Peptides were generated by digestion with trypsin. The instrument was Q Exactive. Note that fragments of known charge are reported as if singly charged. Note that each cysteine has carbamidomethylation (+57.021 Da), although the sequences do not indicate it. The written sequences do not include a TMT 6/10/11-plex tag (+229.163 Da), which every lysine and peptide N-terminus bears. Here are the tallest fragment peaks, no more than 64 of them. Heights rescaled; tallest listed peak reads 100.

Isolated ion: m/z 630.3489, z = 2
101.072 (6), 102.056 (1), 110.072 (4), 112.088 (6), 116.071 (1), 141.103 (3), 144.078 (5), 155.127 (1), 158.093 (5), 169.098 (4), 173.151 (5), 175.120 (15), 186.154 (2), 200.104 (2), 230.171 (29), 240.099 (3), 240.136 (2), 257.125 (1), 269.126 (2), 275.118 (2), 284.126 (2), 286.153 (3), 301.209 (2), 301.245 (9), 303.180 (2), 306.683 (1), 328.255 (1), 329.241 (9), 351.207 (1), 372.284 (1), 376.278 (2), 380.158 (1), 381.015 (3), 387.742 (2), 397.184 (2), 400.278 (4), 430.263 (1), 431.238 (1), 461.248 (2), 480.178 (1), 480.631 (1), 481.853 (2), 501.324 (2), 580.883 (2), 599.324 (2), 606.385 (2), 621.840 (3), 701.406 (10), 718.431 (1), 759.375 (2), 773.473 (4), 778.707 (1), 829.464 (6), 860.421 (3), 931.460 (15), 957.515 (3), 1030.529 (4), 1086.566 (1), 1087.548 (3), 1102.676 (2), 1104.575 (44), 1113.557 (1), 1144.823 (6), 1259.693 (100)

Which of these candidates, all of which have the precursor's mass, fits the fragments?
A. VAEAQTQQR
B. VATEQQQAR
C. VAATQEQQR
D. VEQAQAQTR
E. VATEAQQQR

Pick E, VATEAQQQR.

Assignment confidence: near certain, 99%
Marked peaks:
101.072 imm Q
102.056 imm E
112.088 imm R-NH3
158.093 y1-NH3
175.120 y1
230.171 intact tag
286.153 y2-NH3
301.245 a1
303.180 y2
329.241 b1
372.284 a2
400.278 b2
431.238 y3
501.324 b3
621.840 precursor-NH3^2
701.406 b5
759.375 y6
829.464 b6
860.421 y7
931.460 y8
957.515 b7
1259.693 precursor